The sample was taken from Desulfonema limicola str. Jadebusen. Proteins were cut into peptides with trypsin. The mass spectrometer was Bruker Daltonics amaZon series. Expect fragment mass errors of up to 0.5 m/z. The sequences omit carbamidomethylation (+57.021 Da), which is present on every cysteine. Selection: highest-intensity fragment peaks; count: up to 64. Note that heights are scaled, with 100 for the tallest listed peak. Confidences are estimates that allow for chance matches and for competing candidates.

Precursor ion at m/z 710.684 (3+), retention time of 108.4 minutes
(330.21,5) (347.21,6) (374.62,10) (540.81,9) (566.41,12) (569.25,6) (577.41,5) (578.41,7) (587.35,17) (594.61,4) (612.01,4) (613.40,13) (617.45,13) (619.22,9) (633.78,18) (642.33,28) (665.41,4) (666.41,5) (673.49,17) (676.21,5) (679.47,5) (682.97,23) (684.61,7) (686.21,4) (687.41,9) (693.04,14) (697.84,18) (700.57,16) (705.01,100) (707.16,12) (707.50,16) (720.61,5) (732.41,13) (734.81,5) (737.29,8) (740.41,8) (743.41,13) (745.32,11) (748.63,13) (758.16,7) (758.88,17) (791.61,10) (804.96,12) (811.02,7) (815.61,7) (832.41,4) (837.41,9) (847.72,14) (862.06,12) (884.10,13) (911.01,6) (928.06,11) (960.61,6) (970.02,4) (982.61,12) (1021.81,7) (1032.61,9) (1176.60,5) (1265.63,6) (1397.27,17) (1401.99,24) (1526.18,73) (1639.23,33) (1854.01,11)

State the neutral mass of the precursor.
That works out to 2129.030 Da: (m/z − 1.00728) × 3.

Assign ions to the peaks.
y5 = 617.45, y6 = 748.63, y9 = 1032.61, y12^2 = 707.16, y13 = 1526.18, y14 = 1639.23, y15^2 = 884.10, y16 = 1854.01, b10^2 = 578.41, b6-H2O = 700.57, b11-H2O^2 or y11-H2O^2 = 633.78, y11^2 or b11^2 = 642.33, y7 or b7 = 847.72, p-H2O^3 = 705.01

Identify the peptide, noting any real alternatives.
EFSQIIENHGQVMNNLTR [confident]

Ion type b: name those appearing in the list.
b10.